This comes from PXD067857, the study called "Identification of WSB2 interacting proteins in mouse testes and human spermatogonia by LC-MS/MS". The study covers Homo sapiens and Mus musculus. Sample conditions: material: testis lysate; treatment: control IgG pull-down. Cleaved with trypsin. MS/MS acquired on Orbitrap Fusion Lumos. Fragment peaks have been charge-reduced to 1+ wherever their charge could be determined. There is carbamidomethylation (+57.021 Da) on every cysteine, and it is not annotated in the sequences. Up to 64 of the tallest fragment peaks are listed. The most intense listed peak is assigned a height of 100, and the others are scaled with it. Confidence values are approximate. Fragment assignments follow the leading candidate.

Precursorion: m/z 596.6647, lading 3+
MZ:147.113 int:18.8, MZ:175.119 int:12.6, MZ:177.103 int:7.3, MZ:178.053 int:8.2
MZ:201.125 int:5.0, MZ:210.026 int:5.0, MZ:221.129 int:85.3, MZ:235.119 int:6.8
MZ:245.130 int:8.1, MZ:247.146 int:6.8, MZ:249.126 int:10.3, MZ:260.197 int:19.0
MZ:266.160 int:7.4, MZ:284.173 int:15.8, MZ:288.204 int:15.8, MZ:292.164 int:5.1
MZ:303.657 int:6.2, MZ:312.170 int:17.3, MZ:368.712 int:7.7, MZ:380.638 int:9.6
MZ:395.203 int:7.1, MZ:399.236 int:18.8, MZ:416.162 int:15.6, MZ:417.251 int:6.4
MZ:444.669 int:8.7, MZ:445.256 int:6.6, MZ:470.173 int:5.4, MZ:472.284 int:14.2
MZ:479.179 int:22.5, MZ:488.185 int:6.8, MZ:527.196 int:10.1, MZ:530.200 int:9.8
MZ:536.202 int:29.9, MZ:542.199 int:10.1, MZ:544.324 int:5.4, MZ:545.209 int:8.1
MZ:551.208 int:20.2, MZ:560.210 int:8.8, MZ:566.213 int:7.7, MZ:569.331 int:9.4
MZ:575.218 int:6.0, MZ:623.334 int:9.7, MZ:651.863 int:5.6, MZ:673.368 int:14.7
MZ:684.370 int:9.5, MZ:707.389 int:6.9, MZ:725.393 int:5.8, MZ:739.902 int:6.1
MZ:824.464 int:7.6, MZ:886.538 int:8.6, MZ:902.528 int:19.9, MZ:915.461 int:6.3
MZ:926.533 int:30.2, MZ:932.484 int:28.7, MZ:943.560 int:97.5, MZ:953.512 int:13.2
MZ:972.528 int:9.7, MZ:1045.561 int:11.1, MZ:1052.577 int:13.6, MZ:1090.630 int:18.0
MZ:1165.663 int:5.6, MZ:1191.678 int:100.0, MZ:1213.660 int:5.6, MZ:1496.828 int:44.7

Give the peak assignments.
147.113 = y1+ +K | 284.173 = y2+ +H | 725.393 = y6+ | 824.464 = y7+ +V | 953.512 = y8+ +E | 1052.577 = y9+ +V | 1165.663 = y10+ +L | 651.863 = y11++ +H | 1496.828 = y13+ +PP | 292.164 = b2+ +KY | 623.334 = b5+ +PPH | 312.170 = b5++ | 368.712 = b6++ +L | 266.160 = y2-H2O+ | 395.203 = y3-NH3+ | 707.389 = y6-H2O+ | 303.657 = b5-NH3++

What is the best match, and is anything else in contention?
- KYPPHLVEVEAIQHK, 99%

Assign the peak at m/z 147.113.
At m/z 147.113: y1+, corresponding to the last residue (K), charge 1+.

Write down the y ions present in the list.
y1, y2, y6, y7, y8, y9, y10, y11 and y13.